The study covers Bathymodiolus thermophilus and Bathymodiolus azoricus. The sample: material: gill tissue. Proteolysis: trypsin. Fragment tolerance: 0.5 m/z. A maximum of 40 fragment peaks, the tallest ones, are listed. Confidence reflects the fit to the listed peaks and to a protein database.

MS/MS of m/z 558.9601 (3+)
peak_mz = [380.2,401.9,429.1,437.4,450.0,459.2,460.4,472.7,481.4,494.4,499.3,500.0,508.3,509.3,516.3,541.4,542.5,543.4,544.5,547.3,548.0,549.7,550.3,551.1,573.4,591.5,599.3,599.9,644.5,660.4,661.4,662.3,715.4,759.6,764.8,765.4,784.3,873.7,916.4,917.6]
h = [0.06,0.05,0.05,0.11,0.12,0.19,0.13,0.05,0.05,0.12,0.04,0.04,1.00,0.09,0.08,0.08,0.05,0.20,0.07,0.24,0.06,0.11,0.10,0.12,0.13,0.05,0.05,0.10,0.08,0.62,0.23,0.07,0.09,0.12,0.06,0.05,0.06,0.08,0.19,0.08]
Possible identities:
* VTNQSNASNVSIAEIK (prob. 90%)
Modifications: none
Chemical formula: C69H119N21O27
Calculated monoisotopic mass: 1673.8584 Da
Precursor mass error: +0.0 ppm
Backbone bonds with an ion: 7 of 15
Assignments:
ion	m/z
b10 2+	508.3
y6	660.4
y6 iso1	661.4
b9	916.4
b9 2+	459.2
y5	573.4
y4	460.4
b9-H2O 2+	450.0
y7	759.6
y8 2+	437.4
b7	715.4
b9 iso1	917.6
y8	873.7
b6	644.5
b8 2+	401.9
b10-H2O 2+	499.3